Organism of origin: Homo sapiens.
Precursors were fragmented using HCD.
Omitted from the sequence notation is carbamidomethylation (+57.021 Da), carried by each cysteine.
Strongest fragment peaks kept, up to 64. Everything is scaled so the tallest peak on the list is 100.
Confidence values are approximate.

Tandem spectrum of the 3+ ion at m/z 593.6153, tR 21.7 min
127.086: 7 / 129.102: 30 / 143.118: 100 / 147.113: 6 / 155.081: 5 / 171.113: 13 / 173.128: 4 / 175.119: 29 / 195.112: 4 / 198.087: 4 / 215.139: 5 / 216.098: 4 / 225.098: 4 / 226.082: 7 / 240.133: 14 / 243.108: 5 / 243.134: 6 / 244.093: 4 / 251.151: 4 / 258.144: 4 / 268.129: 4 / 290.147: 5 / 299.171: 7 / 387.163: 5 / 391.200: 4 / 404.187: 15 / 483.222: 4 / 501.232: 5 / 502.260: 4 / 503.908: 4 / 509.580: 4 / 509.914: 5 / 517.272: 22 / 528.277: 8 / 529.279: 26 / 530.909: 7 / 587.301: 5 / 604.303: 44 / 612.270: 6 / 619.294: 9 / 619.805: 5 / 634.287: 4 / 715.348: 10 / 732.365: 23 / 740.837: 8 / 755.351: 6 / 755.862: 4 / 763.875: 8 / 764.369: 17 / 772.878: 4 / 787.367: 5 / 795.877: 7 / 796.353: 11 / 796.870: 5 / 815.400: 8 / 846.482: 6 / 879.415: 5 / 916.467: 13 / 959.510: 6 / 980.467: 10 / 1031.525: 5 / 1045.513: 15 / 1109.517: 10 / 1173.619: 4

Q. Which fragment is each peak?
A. y1 +R = 175.119; y2 +D = 290.147; y3 +N = 404.187; y4 +L = 517.272; y5 +S = 604.303; y6 +Q = 732.365; y10(2+) = 619.294; y12(2+) +NE = 740.837; b2 +GI = 171.113; b3 +Q = 299.171; y3-NH3 = 387.163; y7-CH4SO = 815.400; y13-NH3(2+) = 796.353; b7-H2O(2+) = 391.200; a2 = 143.118; internal QS-H2O = 198.087; internal QS = 216.098; internal NE-H2O = 226.082; internal EK-H2O = 240.133; internal QN = 243.108; internal NE = 244.093; internal EK = 258.144; internal NEKE = 501.232

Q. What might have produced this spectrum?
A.
1. GIQNEKETM(ox)QSLNDR (confidence 0.99)

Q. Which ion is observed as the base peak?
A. That peak, m/z 143.118, is a2: the first 2 residues (GI), charge 1+, minus CO.

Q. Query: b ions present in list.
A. b2 and b3.